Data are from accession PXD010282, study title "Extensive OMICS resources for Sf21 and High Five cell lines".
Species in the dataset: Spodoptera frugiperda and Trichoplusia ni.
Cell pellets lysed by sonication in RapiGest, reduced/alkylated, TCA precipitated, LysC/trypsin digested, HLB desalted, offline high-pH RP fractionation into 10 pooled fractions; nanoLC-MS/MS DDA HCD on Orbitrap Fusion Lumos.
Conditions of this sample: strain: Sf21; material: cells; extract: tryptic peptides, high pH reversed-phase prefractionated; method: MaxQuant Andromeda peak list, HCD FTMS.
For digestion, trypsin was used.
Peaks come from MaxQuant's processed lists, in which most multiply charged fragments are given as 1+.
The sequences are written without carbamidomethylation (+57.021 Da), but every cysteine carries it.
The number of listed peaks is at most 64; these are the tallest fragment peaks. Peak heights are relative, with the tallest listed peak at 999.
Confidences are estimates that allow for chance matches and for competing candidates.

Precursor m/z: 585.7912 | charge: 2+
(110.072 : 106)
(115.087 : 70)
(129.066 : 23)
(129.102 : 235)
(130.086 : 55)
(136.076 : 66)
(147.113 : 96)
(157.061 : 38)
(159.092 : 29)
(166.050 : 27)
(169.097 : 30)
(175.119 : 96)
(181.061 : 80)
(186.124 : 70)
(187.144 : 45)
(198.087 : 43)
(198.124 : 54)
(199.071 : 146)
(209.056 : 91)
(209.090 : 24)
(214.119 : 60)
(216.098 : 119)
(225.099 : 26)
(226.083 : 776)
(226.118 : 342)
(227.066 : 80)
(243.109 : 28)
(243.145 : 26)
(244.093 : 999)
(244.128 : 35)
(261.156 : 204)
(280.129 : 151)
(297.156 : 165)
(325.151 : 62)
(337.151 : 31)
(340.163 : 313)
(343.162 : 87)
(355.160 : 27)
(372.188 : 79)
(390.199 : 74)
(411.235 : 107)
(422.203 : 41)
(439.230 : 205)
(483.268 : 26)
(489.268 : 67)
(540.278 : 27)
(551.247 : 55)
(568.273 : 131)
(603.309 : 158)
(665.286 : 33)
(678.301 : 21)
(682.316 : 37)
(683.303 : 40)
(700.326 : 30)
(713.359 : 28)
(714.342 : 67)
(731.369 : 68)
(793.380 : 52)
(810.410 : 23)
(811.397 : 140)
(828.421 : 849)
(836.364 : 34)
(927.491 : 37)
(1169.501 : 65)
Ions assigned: 147.113 -> y1 +K | 261.156 -> y2 +N | 390.199 -> y3 +E | 489.268 -> y4 +V | 603.309 -> y5 +N | 731.369 -> y6 +Q | 828.421 -> y7 +P | 927.491 -> y8 +V | 244.093 -> b2 +EN | 343.162 -> b3 +V | 568.273 -> b5 +PQ | 682.316 -> b6 +N | 129.102 -> y1-H2O | 130.086 -> y1-NH3 | 243.145 -> y2-H2O | 244.128 -> y2-NH3 | 372.188 -> y3-H2O | 713.359 -> y6-H2O | 714.342 -> y6-NH3 | 810.410 -> y7-H2O | 811.397 -> y7-NH3 | 226.083 -> b2-H2O | 227.066 -> b2-NH3 | 325.151 -> b3-H2O | 422.203 -> b4-H2O | 551.247 -> b5-NH3 | 665.286 -> b6-NH3 | 216.098 -> a2 | 540.278 -> a5 | 186.124 -> int(NV-CO) | 198.124 -> int(PQ-CO) | 214.119 -> int(NV) | 226.118 -> int(PQ) | 243.109 -> int(QN) | 340.163 -> int(PQN) | 439.230 -> int(NVPQ)
Rank 1: ENVPQNVENK
Estimated probability: 0.99
Could also be: none
Formula: C48H79N15O19; Precursor mass error: +0.2 ppm; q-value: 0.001; Observed mass: 1169.568 Da; Order not fixed by the main ion series: E1-N2